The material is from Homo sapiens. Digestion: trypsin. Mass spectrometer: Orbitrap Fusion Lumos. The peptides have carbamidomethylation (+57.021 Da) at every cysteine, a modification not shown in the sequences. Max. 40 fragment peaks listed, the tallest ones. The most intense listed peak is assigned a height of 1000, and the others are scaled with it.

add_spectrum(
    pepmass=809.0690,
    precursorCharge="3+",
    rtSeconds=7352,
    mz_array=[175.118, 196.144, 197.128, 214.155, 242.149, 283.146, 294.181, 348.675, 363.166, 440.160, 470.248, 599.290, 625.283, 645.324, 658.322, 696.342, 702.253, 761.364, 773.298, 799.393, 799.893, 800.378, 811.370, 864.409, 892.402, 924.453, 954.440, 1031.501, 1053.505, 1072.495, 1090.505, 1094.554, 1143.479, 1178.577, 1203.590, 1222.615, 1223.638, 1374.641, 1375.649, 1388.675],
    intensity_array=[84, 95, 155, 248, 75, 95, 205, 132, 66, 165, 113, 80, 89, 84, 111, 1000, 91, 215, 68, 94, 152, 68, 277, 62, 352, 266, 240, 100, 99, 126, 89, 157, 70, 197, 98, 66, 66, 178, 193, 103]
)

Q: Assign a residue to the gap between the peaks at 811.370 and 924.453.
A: Gap of 113.083 observed, consistent with residue mass 113.084 for leucine or isoleucine (L/I).

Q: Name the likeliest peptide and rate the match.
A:
- FYAEHLMPTLQGLLDPESAHR (confidence 99%)

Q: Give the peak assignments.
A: 175.118 (y1); 214.155 (int. LQ-CO); 242.149 (int. LQ); 283.146 (a2); 348.675 (y6++); 470.248 (y4); 599.290 (y5); 696.342 (y6); 761.364 (b6); 811.370 (y7); 864.409 (a7); 892.402 (b7); 924.453 (y8); 1072.495 (b9-H2O); 1090.505 (b9); 1094.554 (y10); 1203.590 (b10); 1222.615 (y11); 1388.675 (b12)

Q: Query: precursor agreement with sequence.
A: Expected m/z 809.0705; deviation -1.8 ppm.

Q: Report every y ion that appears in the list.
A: y1, y4, y5, y6, y7, y8, y10 and y11.